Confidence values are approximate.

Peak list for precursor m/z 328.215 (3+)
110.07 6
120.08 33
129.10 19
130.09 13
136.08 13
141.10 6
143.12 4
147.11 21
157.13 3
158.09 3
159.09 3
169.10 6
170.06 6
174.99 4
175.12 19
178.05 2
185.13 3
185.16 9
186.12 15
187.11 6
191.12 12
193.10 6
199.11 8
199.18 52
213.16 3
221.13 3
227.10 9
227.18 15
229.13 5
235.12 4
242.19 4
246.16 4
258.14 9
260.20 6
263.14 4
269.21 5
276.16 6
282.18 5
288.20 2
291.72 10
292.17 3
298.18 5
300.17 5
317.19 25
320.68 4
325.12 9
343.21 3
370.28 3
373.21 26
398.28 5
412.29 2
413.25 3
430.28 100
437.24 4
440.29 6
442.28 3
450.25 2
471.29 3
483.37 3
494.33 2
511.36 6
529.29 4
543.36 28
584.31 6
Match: VLK(+57.02)LVPEK
Estimated probability: 0.85
Alternatives: nothing close
Modified residues: carbamidomethylation on K3; Molecular formula: C46H83N11O12; Intensity explained: 21%; Cleavages seen: 7 of 7; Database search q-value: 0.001
Ion assignments: 129.10 (y1-H2O); 130.09 (y1-NH3); 147.11 (y1); 185.16 (a2); 187.11 (y3 2+); 213.16 (b2); 258.14 (y2-H2O); 276.16 (y2); 370.28 (a3); 373.21 (y3); 398.28 (b3); 442.28 (y7 2+); 483.37 (a4); 494.33 (b4-NH3); 511.36 (b4)

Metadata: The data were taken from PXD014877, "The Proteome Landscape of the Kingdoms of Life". The sample: organism: Gallus gallus; fraction: high-pH fraction 7. Cleaved with trypsin. Tandem mass spectra were obtained on Q Exactive by means of HCD fragmentation.